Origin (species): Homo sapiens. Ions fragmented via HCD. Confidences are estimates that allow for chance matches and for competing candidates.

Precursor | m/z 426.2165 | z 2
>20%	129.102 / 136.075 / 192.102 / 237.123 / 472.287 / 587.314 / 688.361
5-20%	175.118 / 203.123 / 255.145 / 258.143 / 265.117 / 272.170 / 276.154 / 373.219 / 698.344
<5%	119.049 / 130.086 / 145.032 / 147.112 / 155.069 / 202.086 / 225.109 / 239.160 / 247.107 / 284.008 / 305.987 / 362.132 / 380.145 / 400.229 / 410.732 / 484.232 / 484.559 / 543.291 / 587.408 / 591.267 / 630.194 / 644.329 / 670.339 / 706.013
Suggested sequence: YTDVTPR (99%)
PTMs: none; Monoisotopic mass: 850.4185 Da; Share of listed intensity explained: 69%; Backbone bonds with an ion: 6 of 6; Residues the ladder does not order: none
Matched peaks: 587.314 y5, 136.075 immonium Y, 688.361 y6, 472.287 y4, 237.123 a2, 373.219 y3, 265.117 b2, 272.170 y2, 255.145 y2-NH3, 175.118 y1, 362.132 b3-H2O, 380.145 b3, 247.107 b2-H2O